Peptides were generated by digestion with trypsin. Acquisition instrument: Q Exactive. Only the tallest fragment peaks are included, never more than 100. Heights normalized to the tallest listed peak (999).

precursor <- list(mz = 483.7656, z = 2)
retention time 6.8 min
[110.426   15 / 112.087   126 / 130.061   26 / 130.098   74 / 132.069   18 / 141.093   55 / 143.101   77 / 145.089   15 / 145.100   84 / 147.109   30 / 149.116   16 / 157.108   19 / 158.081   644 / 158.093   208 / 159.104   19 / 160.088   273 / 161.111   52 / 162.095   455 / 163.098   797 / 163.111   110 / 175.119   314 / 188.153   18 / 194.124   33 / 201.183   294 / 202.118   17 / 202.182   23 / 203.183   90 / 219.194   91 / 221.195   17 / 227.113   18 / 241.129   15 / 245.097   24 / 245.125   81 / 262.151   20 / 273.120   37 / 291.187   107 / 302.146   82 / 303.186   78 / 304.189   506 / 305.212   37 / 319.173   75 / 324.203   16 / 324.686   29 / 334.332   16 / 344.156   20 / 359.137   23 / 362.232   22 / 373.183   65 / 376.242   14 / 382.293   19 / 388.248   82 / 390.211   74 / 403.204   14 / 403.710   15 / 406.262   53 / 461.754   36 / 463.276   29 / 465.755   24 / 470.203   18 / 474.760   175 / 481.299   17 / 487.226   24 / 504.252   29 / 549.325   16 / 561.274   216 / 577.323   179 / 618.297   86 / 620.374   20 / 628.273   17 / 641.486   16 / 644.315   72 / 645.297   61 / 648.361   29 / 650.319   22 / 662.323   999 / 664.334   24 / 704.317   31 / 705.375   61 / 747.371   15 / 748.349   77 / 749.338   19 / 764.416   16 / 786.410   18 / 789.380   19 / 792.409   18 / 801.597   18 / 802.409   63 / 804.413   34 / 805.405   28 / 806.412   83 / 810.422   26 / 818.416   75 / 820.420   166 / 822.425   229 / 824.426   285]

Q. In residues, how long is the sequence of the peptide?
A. 7 residues in total.

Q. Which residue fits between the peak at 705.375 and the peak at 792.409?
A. The two peaks differ by 87.034; this matches serine (S), residue mass 87.032.

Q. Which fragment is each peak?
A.
  112.09 imm(R-17)
  157.11 y1-18
  158.09 y1-17
  175.12 y1
  245.13 y2-17
  262.15 y2
  302.15 y3-17
  305.21 intact tag
  319.17 y3
  373.18 y4-17
  390.21 y4
  406.26 b1
  463.28 b2
  474.76 p-18^2
  487.23 y5-17
  504.25 y5
  549.33 a3
  561.27 y6
  577.32 b3
  648.36 b4
  705.38 b5
  764.42 a6
  792.41 b6

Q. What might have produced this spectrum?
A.
#1 [iTRAQ8plex]-TGNAGSR - almost certain

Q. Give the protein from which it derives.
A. Superoxide dismutase [Cu-Zn] (SOD1, P00441), residues 138 to 144.

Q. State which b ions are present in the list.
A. b1, b2, b3, b4, b5 and b6.